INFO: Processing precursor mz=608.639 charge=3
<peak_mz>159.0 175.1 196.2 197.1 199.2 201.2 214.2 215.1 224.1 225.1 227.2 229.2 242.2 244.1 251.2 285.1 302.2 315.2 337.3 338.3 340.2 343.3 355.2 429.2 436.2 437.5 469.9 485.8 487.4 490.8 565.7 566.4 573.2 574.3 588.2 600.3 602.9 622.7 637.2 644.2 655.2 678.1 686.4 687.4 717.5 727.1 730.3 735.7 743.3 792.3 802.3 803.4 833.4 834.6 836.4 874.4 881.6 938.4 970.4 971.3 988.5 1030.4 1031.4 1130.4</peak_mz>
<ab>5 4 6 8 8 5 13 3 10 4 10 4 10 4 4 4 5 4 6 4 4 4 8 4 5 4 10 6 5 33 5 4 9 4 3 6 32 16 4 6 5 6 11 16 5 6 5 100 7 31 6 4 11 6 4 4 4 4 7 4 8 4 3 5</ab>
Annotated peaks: 175.1: y1 +R; 436.2: y3 +TC[+57.0215]; 573.2: y4 +H; 686.4: y5 +L; 833.4: y6 +F; 970.4: y7 +H; 485.8: y7^2+; 1130.4: y8 +C[+57.0215]; 565.7: y8^2+; 622.7: y9^2+ +I; 735.7: y11^2+ +PE; 490.8: y11^3+; 792.3: y12^2+ +L; 242.2: b2 +QL; 355.2: b3 +L; 224.1: b2-H2O; 337.3: b3-H2O; 836.4: b7-H2O; 214.2: a2; 602.9: precursor-H2O^3+; 574.3: y4 isotope; 971.3: y7 isotope
Call: QLLPEIC[+57.0215]HFLHTC[+57.0215]R (prob. 0.99)
Elemental formula: C80H126N24O21S2
Intensity explained: 60%
Backbone bonds with an ion: 10 of 13
Protein match: Neurofibromin (NF1, P21359)
Location: 112-125
Organism: Homo sapiens
Stretches of unproven order: Q1-L2, P4-E5, T12-C13

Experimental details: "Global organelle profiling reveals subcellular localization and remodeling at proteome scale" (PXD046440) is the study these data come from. Species in the dataset: Homo sapiens and Human coronavirus OC43. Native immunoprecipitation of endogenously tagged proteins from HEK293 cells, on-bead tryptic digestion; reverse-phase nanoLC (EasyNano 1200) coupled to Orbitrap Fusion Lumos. Conditions of this sample: strain: HEK293; material: cells. Proteolysis was carried out with trypsin. Instrument: Orbitrap Fusion Lumos, HCD. The fragment scans are low resolution (about ±0.5 m/z).